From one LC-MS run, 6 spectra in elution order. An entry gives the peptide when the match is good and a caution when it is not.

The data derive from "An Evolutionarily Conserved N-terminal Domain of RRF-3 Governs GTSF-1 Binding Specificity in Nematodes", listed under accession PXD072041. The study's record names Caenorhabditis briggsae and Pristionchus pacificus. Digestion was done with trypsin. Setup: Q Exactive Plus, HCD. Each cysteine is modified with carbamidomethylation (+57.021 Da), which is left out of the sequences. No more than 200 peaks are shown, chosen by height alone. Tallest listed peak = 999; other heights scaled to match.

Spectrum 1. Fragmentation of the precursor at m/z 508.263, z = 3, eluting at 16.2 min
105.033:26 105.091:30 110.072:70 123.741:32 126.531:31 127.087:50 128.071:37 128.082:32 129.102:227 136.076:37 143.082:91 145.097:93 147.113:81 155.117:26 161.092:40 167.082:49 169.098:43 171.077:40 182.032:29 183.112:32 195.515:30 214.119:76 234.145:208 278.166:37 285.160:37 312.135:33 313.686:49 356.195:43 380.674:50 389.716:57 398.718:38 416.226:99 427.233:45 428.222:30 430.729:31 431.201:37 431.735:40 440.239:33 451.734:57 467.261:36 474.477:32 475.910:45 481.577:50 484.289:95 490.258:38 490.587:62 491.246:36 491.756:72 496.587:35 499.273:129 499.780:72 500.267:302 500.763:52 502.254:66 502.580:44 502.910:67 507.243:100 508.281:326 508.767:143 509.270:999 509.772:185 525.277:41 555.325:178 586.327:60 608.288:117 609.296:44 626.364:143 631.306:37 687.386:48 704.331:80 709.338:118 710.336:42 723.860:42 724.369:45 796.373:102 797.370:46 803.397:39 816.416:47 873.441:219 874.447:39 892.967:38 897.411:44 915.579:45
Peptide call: KAAAAAAATSTTSADSK (confidence 95%)
Explained peaks: 129.102 is y1-H2O, 234.145 is y2, 555.325 is b7, 626.364 is b8, 709.338 is y7, 608.288 is y6, 796.373 is y8, 484.289 is b6, 147.113 is y1, 214.119 is AAA internal, 502.254 is precursor-H2O+++, 127.087 is b3-H2O++, 313.686 is b8++, 797.370 is y8 M+1, 609.296 is y6 M+1, 897.411 is y9, 710.336 is y7 M+1, 398.718 is b10-H2O++, 278.166 is b7++, 467.261 is b6-NH3, 183.112 is b2-NH3

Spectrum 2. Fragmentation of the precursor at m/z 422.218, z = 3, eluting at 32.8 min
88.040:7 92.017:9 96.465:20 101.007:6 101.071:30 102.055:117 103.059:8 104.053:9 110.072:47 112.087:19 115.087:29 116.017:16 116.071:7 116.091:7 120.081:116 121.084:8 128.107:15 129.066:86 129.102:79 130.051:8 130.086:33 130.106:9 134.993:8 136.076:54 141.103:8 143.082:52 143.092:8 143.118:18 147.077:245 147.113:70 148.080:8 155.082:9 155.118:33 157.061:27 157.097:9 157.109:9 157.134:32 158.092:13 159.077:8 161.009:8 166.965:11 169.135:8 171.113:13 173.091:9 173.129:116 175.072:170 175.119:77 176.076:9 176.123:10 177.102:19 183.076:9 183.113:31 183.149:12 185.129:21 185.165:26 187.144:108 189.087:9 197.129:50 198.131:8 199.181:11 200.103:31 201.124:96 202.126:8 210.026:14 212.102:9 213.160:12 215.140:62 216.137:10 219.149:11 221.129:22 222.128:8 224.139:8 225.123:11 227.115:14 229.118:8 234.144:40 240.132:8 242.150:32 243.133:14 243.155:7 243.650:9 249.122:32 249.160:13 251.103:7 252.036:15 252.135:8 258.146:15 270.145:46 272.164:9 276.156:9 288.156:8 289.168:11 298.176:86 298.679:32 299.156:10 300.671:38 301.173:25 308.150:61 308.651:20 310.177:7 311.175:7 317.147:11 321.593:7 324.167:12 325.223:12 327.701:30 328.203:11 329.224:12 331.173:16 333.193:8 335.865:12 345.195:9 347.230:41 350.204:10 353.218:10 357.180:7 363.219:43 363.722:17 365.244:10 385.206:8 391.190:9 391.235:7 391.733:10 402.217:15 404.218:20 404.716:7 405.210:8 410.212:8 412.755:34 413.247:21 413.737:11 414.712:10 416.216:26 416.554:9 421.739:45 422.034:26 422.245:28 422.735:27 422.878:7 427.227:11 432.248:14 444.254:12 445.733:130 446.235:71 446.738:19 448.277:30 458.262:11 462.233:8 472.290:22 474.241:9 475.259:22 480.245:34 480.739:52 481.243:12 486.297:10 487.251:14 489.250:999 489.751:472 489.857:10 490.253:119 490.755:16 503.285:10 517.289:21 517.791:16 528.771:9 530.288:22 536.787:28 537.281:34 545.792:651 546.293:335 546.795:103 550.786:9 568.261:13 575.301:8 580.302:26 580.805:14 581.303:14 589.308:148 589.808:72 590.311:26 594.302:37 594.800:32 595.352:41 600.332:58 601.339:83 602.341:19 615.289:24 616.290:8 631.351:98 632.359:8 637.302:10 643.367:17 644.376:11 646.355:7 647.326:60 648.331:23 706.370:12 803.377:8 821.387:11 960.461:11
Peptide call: SSISSRPNFNR (confidence 98%)
Explained peaks: 489.250 is y8++, 545.792 is y9++, 489.751 is y8++ M+1, 546.293 is y9++ M+1, 147.077 is a2, 175.072 is b2, 589.308 is y10++, 445.733 is y7++, 490.253 is y8++ M+2, 173.129 is SI-CO internal, 120.081 is Imm-F, 546.795 is y9++ M+2, 201.124 is SI internal, 175.119 is y1, 589.808 is y10++ M+1, 446.235 is y7++ M+1, 647.326 is y5, 480.739 is y8-NH3++, 270.145 is b3-H2O, 537.281 is y9-NH3++, 480.245 is y8-H2O++, 183.113 is SI-H2O internal, 536.787 is y9-H2O++, 157.061 is b2-H2O, 590.311 is y10++ M+2, 416.216 is precursor-H2O+++, 580.302 is y10-H2O++, 648.331 is y5 M+1, 112.087 is Imm-R-NH3, 446.738 is y7++ M+2, 331.173 is SSR internal, 490.755 is y8++ M+3, 402.217 is y6++, 580.805 is y10-H2O++ M+1, 581.303 is y10-H2O++ M+2, 158.092 is y1-NH3, 324.167 is y5++, 481.243 is y8-NH3++ M+1, 444.254 is ISSR internal, 960.461 is y8-NH3, 176.123 is y1 M+1, 157.109 is y1-H2O, 416.554 is precursor-H2O+++ M+1, 176.076 is b2 M+1, 212.102 is PN internal, 148.080 is a2 M+1, 202.126 is SI internal M+1, 121.084 is Imm-F M+1, 288.156 is b3, 357.180 is b4-H2O

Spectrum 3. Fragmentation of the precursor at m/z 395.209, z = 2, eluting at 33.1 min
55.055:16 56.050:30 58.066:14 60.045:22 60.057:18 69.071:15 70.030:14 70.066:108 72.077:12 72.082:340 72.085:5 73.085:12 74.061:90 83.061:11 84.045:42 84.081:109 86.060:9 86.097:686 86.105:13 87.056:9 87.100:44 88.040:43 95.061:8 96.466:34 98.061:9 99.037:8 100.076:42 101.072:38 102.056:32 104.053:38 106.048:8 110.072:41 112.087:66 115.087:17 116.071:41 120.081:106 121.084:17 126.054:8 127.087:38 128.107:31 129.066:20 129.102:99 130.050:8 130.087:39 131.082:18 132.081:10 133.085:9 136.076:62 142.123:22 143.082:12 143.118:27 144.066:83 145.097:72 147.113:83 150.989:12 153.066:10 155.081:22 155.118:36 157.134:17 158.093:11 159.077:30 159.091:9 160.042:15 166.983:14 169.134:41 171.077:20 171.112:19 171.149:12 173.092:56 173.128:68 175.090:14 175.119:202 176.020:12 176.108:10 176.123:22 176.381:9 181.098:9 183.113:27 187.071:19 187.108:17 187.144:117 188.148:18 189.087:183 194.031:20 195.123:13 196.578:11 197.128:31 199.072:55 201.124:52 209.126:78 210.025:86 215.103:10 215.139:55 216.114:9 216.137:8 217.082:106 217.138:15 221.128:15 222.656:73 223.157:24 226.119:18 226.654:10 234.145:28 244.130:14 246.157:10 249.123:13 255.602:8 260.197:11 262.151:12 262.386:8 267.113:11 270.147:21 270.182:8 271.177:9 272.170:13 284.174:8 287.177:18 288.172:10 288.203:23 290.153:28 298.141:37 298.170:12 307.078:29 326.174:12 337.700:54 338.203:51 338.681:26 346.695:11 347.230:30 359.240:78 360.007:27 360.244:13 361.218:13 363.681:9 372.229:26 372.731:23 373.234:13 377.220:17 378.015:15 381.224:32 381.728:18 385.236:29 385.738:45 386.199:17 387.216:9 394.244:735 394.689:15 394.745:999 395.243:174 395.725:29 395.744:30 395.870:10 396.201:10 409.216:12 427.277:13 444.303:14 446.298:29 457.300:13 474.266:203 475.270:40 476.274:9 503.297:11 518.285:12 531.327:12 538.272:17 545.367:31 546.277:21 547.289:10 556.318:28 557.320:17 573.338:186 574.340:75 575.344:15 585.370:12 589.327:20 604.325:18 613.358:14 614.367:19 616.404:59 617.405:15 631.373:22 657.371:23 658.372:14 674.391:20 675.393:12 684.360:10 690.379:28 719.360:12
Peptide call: DTVDAIR (confidence 85%)
Explained peaks: 86.097 is Imm-L/I, 72.082 is Imm-V, 474.266 is y4, 175.119 is y1, 573.338 is y5, 189.087 is a2, 217.082 is b2, 74.061 is Imm-T, 359.240 is y3, 574.340 is y5 M+1, 173.128 is TV-CO internal, 112.087 is Imm-R-NH3, 199.072 is b2-H2O, 337.700 is y6++, 201.124 is TV internal, 87.100 is Imm-L/I M+1, 88.040 is a1, 475.270 is y4 M+1, 298.141 is b3-H2O, 159.077 is DA-CO internal, 556.318 is y5-NH3, 183.113 is TV-H2O internal, 288.203 is y2, 176.123 is y1 M+1, 674.391 is y6, 187.071 is DA internal, 287.177 is y5++, 557.320 is y5-NH3 M+1, 386.199 is precursor-H2O++, 187.108 is VD-CO internal, 575.344 is y5 M+2, 360.244 is y3 M+1, 675.393 is y6 M+1, 73.085 is Imm-V M+1, 158.093 is y1-NH3, 215.103 is VD internal, 476.274 is y4 M+2, 271.177 is y2-NH3

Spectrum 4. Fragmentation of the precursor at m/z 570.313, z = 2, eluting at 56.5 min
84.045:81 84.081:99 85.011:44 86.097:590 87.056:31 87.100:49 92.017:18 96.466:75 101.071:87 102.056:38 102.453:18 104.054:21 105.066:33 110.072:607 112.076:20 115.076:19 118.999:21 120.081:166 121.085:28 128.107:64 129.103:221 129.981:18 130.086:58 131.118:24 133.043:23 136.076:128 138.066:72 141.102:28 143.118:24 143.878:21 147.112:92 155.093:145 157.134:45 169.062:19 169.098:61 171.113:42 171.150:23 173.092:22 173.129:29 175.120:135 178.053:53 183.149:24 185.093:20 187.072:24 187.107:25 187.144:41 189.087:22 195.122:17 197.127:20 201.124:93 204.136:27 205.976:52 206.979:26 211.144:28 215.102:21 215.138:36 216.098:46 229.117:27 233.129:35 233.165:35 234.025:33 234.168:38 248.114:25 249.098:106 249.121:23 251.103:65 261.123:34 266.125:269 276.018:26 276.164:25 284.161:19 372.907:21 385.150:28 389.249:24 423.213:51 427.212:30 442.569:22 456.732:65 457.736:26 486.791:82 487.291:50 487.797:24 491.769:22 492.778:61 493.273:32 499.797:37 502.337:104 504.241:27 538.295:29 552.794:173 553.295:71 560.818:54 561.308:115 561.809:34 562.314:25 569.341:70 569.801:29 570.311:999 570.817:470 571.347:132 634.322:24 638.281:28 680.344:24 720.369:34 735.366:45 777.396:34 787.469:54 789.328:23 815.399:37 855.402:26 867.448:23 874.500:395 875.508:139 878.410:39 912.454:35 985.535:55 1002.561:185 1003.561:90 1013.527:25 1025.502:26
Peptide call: HQSGLDLLTR (confidence 95%)
Explained peaks: 570.311 is precursor++, 110.072 is Imm-H, 86.097 is Imm-L/I, 570.817 is precursor++ M+1, 874.500 is y8, 266.125 is b2, 1002.561 is y9, 875.508 is y8 M+1, 175.120 is y1, 561.308 is precursor-H2O++, 249.098 is b2-NH3, 502.337 is y4, 201.124 is LD-CO internal, 1003.561 is y9 M+1, 101.071 is Imm-Q, 84.045 is Imm-Q-NH3, 492.778 is y9-H2O++, 985.535 is y9-NH3, 787.469 is y7, 87.100 is Imm-L/I M+1, 216.098 is QS internal, 171.113 is GL internal, 187.144 is LT-CO internal, 215.138 is LT internal, 561.809 is precursor-H2O++ M+1, 493.273 is y9-NH3++, 638.281 is b6, 229.117 is LD internal, 248.114 is b2-H2O, 562.314 is precursor-H2O++ M+2, 276.164 is y2, 389.249 is y3, 143.118 is GL-CO internal, 197.127 is LT-H2O internal

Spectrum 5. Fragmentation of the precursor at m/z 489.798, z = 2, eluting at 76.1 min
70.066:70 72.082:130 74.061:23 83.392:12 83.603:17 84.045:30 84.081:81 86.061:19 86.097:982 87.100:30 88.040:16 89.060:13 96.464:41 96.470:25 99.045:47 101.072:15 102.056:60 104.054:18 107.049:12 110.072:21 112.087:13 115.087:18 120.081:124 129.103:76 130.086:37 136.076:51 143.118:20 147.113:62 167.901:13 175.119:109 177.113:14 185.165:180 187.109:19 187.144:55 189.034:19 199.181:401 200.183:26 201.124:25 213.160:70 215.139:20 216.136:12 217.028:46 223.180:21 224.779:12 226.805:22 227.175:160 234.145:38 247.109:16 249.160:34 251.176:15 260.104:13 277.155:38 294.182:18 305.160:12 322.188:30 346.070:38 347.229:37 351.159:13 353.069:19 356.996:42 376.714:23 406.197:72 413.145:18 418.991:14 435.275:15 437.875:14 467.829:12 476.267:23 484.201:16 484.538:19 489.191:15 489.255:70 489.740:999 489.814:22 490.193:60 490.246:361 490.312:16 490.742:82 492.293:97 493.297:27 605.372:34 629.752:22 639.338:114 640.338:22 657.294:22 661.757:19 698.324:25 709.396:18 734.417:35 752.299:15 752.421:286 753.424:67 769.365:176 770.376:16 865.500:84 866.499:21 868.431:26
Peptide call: unidentified

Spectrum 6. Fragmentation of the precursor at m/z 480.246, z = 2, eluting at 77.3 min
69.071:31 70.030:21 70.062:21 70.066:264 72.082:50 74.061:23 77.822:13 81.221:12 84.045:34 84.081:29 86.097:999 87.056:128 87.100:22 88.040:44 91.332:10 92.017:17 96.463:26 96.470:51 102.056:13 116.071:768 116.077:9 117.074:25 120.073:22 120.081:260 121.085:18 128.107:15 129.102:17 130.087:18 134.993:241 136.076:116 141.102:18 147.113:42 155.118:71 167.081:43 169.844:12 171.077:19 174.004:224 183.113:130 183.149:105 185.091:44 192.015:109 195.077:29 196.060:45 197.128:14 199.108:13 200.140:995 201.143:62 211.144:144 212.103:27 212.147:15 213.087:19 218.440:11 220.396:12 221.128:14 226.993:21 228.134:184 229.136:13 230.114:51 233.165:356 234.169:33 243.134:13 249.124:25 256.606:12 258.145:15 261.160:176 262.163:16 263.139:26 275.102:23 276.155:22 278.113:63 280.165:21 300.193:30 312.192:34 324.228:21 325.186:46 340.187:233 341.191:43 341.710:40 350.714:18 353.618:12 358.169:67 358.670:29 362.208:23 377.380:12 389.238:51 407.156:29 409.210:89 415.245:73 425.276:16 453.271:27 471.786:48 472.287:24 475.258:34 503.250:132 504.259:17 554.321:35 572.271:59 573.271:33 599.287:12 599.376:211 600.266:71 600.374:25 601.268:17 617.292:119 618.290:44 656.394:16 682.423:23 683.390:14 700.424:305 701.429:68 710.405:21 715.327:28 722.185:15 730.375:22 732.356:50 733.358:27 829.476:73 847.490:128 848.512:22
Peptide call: unidentified
Seems to contain ions of: IFTPLLEK/2 at m/z 480.79, with 147.113 is y1, 261.160 is b2, 276.155 is y2, 362.208 is b3, 389.238 is y3, 599.376 is y5, 700.424 is y6, 847.490 is y7